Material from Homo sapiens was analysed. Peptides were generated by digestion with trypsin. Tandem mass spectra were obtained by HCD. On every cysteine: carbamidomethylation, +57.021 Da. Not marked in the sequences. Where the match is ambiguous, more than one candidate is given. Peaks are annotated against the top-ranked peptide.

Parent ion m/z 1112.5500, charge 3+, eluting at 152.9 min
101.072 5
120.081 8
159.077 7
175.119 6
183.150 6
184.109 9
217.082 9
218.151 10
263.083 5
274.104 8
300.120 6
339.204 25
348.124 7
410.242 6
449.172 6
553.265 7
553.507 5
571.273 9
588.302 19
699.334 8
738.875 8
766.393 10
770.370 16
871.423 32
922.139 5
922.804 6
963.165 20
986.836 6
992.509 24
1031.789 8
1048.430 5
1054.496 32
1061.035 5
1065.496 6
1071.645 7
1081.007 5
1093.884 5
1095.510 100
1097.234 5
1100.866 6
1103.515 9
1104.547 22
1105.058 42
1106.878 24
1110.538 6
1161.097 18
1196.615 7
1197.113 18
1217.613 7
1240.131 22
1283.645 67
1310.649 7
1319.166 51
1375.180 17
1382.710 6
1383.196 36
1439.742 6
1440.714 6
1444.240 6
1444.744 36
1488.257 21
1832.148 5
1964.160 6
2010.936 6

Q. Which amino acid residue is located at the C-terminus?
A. The residue is lysine (K).

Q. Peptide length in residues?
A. It has 32 residues.

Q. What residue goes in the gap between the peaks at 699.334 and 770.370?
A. Between the peaks lies a gap of 71.036, matching alanine (A), for which the residue mass is 71.037.

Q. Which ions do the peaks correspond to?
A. 218.151 y2 +AK, 588.302 y6, 766.393 y14++, 1061.035 y19++, 1104.547 y20++ +S, 1161.097 y21++ +L, 1196.615 y22++ +A, 1240.131 y23++ +S, 1319.166 y25++ +AS, 1383.196 y26++ +Q, 1439.742 y27++ +L, 1488.257 y28++ +P, 159.077 b2 +SA, 274.104 b3 +D, 571.273 b6 +SPL, 699.334 b7 +Q, 770.370 b8 +A, 1105.058 b21++, 1310.649 y25-NH3++, 553.265 b6-H2O, 1110.538 b12-H2O, 1106.878 precursor-NH3+++, 300.120 int DSP, 339.204 int PLQ, 410.242 int PLQA, 101.072 imm. Q, 120.081 imm. F, 1197.113 y22++ isotope

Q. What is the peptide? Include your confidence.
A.
* SADSPLQASSALSQNSLFTFRPALEEPSADAK (0.98)